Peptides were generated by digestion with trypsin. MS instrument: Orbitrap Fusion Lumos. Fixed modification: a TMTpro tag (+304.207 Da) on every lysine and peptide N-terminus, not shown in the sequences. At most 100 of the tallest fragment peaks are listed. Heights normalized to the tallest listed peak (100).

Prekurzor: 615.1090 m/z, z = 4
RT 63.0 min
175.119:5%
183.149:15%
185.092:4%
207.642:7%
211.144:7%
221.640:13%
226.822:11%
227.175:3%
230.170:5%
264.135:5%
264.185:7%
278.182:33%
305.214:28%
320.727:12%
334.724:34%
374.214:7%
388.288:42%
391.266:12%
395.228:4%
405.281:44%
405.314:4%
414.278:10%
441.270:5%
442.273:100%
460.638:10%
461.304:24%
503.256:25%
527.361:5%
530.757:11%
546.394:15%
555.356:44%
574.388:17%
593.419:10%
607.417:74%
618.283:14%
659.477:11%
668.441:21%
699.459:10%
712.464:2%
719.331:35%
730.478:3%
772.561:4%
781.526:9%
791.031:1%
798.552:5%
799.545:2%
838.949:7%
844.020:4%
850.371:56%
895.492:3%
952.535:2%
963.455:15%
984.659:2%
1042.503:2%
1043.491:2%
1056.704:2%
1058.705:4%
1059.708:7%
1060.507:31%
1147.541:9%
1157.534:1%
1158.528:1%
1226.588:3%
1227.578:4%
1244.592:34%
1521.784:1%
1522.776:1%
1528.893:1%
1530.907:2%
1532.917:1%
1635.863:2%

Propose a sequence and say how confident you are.
HILLKPSPIMTDEQAR (prob. 99%)

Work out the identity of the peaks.
y(1) at 175.119; y(3) at 374.214; y(4) at 503.256; y(5) at 618.283; y(6) at 719.331; y(7) at 850.371; y(8) at 963.455; y(9) at 1060.507; y(9)(2+) at 530.757; y(10) at 1147.541; y(11) at 1244.592; y(12)(2+) at 838.949; y(13)(2+) at 895.492; b(1) at 442.273; b(1)(2+) at 221.640; b(2) at 555.356; b(2)(2+) at 278.182; b(3) at 668.441; b(3)(2+) at 334.724; b(4) at 781.526; b(4)(2+) at 391.266; b(5)(2+) at 607.417; b(5)(3+) at 405.281; b(7)(2+) at 699.459; y(9)-H2O at 1042.503; y(11)-H2O at 1226.588; a(1) at 414.278; a(2) at 527.361; int. PI-CO at 183.149; int. PS at 185.092; int. PI at 211.144; int. IL at 227.175; int. PSPI at 395.228; int. LK at 546.394; int. LLK at 659.477; int. LKPS at 730.478; int. ILLK at 772.561; whole tag at 305.214

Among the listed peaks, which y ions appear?
y1, y3, y4, y5, y6, y7, y8, y9, y10, y11, y12 and y13.